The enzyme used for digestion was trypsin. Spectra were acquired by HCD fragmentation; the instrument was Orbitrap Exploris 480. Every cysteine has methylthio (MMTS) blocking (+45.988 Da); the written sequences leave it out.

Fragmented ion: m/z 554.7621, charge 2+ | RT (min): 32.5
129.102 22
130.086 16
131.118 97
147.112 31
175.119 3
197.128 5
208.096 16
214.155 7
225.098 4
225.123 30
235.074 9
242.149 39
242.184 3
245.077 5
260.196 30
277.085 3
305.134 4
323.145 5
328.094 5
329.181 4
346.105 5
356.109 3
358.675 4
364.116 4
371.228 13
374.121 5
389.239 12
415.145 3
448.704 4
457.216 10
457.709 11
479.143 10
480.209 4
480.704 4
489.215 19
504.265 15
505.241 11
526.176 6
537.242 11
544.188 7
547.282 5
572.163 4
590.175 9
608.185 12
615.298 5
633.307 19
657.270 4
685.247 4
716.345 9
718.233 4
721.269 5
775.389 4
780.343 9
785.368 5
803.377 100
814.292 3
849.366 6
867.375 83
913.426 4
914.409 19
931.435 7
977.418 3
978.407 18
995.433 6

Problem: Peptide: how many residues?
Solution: Peptide length = 9 residues.

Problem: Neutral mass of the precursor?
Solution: In daltons, 1107.510, from (m/z − 1.00728) × 2.

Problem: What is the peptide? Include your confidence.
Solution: LQSM(+15.99)EDELK - firm, 99%

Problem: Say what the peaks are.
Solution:
129.102	y1-H2O
130.086	y1-NH3
147.112	y1
214.155	a2
225.123	b2-NH3
235.074	int SM(+15.99)
242.149	b2
242.184	y2-H2O
245.077	int ED
260.196	y2
277.085	int M(+15.99)E
329.181	b3
346.105	int SM(+15.99)E-H2O
356.109	int EDE-H2O
364.116	int SM(+15.99)E
371.228	y3-H2O
374.121	int EDE
389.239	y3
479.143	int SM(+15.99)ED
489.215	y8-H2O++
504.265	y4
615.298	y5-H2O
633.307	y5
716.345	y6-CH4SO
780.343	y6
803.377	y7-CH4SO
849.366	y7-H2O
867.375	y7
931.435	y8-CH4SO
977.418	y8-H2O
978.407	y8-NH3
995.433	y8

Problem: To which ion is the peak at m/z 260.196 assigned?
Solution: The identity of the m/z 260.196 peak is y2: the last 2 residues (LK), charge 1+.

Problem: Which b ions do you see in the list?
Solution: b2 and b3.

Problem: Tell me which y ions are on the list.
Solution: y1, y2, y3, y4, y5, y6, y7 and y8.

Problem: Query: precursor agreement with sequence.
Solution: Against the calculated m/z of 554.7632, the error is -1.9 ppm.